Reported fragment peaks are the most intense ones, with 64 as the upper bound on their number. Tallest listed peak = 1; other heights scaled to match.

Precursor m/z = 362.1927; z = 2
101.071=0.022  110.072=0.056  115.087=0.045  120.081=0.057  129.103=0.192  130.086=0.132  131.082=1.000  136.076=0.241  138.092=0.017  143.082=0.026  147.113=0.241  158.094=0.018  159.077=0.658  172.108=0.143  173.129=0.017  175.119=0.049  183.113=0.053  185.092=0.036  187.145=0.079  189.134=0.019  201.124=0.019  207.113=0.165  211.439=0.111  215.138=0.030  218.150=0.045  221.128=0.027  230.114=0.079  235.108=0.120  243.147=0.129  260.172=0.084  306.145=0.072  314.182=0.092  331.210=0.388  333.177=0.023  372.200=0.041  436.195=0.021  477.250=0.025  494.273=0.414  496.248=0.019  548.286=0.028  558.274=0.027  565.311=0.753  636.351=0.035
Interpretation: SAAYAAR(+14.02)
Certainty: 80%
Next best: something else (20%)
Peak annotations: 189.13 -> y1 +R(+14.02), 260.17 -> y2 +A, 331.21 -> y3 +A, 494.27 -> y4 +Y, 565.31 -> y5 +A, 636.35 -> y6 +A, 159.08 -> b2 +SA, 230.11 -> b3 +A, 172.11 -> y1-NH3, 243.15 -> y2-NH3, 314.18 -> y3-NH3, 477.25 -> y4-NH3, 548.29 -> y5-NH3, 131.08 -> a2, 115.09 -> internal-AA-CO, 143.08 -> internal-AA, 207.11 -> internal-AY-CO, 235.11 -> internal-AY, 306.15 -> internal-AAY, 136.08 -> immonium Y

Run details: Sample from Bacillus subtilis subsp. subtilis str. 168. Experimental condition: strain: 168. Protein cleavage by trypsin. The peptides were measured on Q Exactive.